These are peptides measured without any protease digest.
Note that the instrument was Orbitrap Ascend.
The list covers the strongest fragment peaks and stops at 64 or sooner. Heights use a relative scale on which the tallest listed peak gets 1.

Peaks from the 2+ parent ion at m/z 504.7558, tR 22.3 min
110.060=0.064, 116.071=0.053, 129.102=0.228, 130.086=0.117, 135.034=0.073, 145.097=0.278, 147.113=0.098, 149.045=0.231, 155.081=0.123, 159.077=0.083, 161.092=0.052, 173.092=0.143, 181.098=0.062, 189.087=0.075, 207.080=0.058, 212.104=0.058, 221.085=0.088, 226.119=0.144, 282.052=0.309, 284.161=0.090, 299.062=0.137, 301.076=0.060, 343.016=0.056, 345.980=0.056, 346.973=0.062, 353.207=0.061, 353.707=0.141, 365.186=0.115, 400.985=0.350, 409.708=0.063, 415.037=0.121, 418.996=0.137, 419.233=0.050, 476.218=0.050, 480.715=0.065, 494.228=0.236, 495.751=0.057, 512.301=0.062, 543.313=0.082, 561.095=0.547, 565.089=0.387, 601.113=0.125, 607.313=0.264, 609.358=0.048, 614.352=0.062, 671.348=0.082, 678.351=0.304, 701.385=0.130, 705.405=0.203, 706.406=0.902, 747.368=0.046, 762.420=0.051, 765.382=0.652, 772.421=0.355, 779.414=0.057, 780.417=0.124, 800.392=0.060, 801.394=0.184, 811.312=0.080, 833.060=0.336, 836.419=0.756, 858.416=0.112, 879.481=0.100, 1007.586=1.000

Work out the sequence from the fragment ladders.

Precursor m/z = 504.7558, charge = 2+, neutral mass = 1007.497 Da.

y ladder as read from the C-terminus, with water plus a proton (19.018) as the base:
y1 147.113: +128.095 = K
y3 365.186: +218.073 = a mass that would fit A + M(+15.99), or M + S
y4 494.228: +129.042 = E
y5 607.313: +113.085 = L/I
y6 678.351: +71.038 = A
y7 765.382: +87.031 = S
y8 836.419: +71.037 = A
Last y ion to whole peptide (MH+): 172.09 = a mass that would fit A + T

Reading, N- to C-terminus: {172.09}ASALE{218.073}K (unresolved stretches are given as masses). Read L as L or I.

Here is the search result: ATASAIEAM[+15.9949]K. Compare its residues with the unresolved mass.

The gap of 172.09 is AT, calculated 172.085.
The gap of 218.073 is AM[+15.9949], calculated 218.073.
The whole peptide comes to 1007.496 Da, against 1007.497 measured.

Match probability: 99%
Fragment ions:
| m/z | ion |
|---|---|
| 836.419 | y8 |
| 765.382 | y7 |
| 772.421 | y8-CH4SO |
| 678.351 | y6 |
| 145.097 | a2 |
| 607.313 | y5 |
| 494.228 | y4 |
| 129.102 | y1-H2O |
| 226.119 | b3-H2O |
| 173.092 | b2 |
| 701.385 | y7-CH4SO |
| 155.081 | b2-H2O |
| 130.086 | y1-NH3 |
| 365.186 | y3 |
| 147.113 | y1 |
| 543.313 | y5-CH4SO |
| 409.708 | y8-H2O 2+ |
| 614.352 | y6-CH4SO |
| 495.751 | parent-H2O 2+ |
| 476.218 | y4-H2O |
| 747.368 | y7-H2O |